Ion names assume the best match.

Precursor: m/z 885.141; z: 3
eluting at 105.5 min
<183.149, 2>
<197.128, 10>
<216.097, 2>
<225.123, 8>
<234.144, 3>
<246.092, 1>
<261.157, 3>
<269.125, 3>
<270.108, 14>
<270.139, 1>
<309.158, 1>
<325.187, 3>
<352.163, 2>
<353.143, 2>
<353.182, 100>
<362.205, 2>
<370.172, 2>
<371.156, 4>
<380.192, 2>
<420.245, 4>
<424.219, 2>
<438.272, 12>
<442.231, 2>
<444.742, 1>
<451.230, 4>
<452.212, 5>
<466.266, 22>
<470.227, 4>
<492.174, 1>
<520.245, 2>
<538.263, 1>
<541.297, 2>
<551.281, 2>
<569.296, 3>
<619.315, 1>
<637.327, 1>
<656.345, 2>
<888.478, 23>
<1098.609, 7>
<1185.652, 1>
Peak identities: 234.144 (y2 +SK), 420.245 (y4 +SV), 888.478 (y9), 444.742 (y9++), 1098.609 (y11 +PI), 1185.652 (y12 +S), 225.123 (b2 +(pyro)-QI), 353.182 (b3 +Q), 466.266 (b4 +I), 541.297 (y11-NH3++), 197.128 (a2), 325.187 (a3), 438.272 (a4), 216.097 (int. NT), 269.125 (int. PGN), 270.108 (int. PGD), 370.172 (int. PGNT), 371.156 (int. PGDT), 470.227 (int. PGDTV), 569.296 (int. PGDTVV)
Peptide: (pyro)-QIQIIPGDTVVFSSSPIPGNTVSVSK
P(correct): 90%
Calculated monoisotopic mass: 2652.4010 Da
Explained intensity: 85%
Cleavages seen: 8 of 25
Source protein: Ribonuclease J (rnjA, A0A0B6AD46)
Residues: 318-343
Species: Priestia megaterium
Precursor neutral mass: 2652.401 Da
Order taken from the database: Q1-I2, I5-S14, P16-I17, P18-V22, S23-V24, S25-K26

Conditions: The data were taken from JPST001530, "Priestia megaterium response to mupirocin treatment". Origin (species): Priestia megaterium NBRC 15308 = ATCC 14581. Experimental condition: strain: NBRC 15308 (ATCC 14581). Cleaved with trypsin. Spectra from Q Exactive.